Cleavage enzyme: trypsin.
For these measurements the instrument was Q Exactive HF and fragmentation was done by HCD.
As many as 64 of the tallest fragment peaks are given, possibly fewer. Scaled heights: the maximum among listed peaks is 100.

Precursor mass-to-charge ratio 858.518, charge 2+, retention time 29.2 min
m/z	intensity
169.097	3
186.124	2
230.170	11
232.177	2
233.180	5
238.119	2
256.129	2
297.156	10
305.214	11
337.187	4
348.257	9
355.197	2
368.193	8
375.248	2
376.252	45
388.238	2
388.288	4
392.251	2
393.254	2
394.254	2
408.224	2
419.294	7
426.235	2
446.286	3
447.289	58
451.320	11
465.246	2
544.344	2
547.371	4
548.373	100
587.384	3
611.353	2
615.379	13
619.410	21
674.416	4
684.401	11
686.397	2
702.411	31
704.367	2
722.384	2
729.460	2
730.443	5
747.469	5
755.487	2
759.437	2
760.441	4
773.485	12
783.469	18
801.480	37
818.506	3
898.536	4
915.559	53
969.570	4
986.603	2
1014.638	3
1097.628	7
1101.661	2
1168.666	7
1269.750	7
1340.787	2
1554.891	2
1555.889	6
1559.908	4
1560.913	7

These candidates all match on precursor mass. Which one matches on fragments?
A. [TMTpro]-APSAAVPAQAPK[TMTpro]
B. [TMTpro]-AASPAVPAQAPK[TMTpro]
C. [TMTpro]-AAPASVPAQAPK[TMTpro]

C - [TMTpro]-AAPASVPAQAPK[TMTpro]. Match counts for b and y ions: 15 for A, 17 for B and 19 for C.

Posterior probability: 99%
Assigned peaks:
| m/z | ion |
|---|---|
| 169.097 | int. AP |
| 238.119 | int. PAS-H2O |
| 256.129 | int. PAS |
| 297.156 | int. PAQ |
| 305.214 | whole tag |
| 348.257 | a1 |
| 355.197 | int. PASV |
| 368.193 | int. PAQA |
| 376.252 | b1 |
| 419.294 | a2 |
| 447.289 | b2 |
| 451.320 | y1 |
| 465.246 | int. PAQAP |
| 544.344 | b3 |
| 548.373 | y2 |
| 587.384 | a4 |
| 615.379 | b4 |
| 619.410 | y3 |
| 674.416 | a5 |
| 684.401 | b5-H2O |
| 702.411 | b5 |
| 729.460 | y4-H2O |
| 730.443 | y4-NH3 |
| 747.469 | y4 |
| 773.485 | a6 |
| 783.469 | b6-H2O |
| 801.480 | b6 |
| 818.506 | y5 |
| 898.536 | b7 |
| 915.559 | y6 |
| 969.570 | b8 |
| 1097.628 | b9 |
| 1101.661 | y8 |
| 1168.666 | b10 |
| 1269.750 | y10 |
| 1340.787 | y11 |